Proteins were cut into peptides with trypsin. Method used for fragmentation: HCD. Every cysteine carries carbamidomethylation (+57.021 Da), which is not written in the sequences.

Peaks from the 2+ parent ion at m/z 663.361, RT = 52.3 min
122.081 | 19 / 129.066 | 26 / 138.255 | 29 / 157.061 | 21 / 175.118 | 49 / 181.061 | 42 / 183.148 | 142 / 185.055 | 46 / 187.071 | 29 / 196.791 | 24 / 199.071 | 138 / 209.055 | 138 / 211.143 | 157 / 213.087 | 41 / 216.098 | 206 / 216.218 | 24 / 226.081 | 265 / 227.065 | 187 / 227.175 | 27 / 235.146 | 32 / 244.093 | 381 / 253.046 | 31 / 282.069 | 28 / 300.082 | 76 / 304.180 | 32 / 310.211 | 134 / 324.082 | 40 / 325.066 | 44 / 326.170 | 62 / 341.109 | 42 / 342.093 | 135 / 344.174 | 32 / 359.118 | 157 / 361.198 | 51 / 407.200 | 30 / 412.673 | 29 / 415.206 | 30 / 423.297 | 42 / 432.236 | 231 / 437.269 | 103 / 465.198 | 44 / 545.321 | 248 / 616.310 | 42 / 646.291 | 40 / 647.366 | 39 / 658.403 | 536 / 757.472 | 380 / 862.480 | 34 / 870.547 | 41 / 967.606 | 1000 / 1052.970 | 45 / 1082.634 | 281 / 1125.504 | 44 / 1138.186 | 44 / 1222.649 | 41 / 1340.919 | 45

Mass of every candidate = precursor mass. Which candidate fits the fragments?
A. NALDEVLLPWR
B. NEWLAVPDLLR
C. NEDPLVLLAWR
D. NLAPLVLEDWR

C, i.e. NEDPLVLLAWR. Count the b and y ions that match: 2 for A, 3 for B, 11 for C and 2 for D.

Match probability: 0.99
Peak labels:
175.118: y1
183.148: internal PL-CO
211.143: internal PL
213.087: internal DP
216.098: a2
226.081: b2-H2O
227.065: b2-NH3
227.175: internal LL
244.093: b2
310.211: internal PLV
326.170: internal DPL
341.109: b3-H2O
342.093: b3-NH3
344.174: y2-NH3
359.118: b3
361.198: y2
415.206: y3-NH3
423.297: internal PLVL
432.236: y3
545.321: y4
658.403: y5
757.472: y6
870.547: y7
967.606: y8
1082.634: y9